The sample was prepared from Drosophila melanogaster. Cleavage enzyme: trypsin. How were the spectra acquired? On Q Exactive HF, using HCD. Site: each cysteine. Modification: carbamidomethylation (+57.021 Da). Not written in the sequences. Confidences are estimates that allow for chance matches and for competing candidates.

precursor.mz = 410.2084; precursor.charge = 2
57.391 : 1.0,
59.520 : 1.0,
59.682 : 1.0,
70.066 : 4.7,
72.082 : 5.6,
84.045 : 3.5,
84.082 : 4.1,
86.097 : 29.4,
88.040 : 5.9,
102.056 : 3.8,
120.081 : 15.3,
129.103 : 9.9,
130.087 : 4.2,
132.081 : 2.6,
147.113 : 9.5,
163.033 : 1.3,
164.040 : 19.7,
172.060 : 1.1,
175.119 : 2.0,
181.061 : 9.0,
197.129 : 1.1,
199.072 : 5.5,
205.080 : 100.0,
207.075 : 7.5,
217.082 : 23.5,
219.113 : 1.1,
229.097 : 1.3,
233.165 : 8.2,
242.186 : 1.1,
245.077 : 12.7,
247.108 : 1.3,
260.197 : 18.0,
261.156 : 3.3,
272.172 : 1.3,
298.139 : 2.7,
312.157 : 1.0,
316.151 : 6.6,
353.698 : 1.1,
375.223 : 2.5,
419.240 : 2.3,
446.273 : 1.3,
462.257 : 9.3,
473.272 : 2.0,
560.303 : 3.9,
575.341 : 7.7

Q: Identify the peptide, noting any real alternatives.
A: DELSDLK
P(correct): 0.99

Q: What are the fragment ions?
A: immonium E-H2O = 84.045, immonium K-NH3 = 84.082, immonium L/I = 86.097, a1+ = 88.040, immonium E = 102.056, y1-H2O+ = 129.103, y1-NH3+ = 130.087, y1+ = 147.113, a2+ = 217.082, y2-H2O+ = 242.186, b2+ = 245.077, y2+ = 260.197, internal-LSD-H2O = 298.139, internal-LSD = 316.151, y3+ = 375.223, y4+ = 462.257, y5+ = 575.341

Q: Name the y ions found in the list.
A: y1, y2, y3, y4 and y5.

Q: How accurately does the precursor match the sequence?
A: Against the calculated m/z of 410.2084, the error is +0.1 ppm.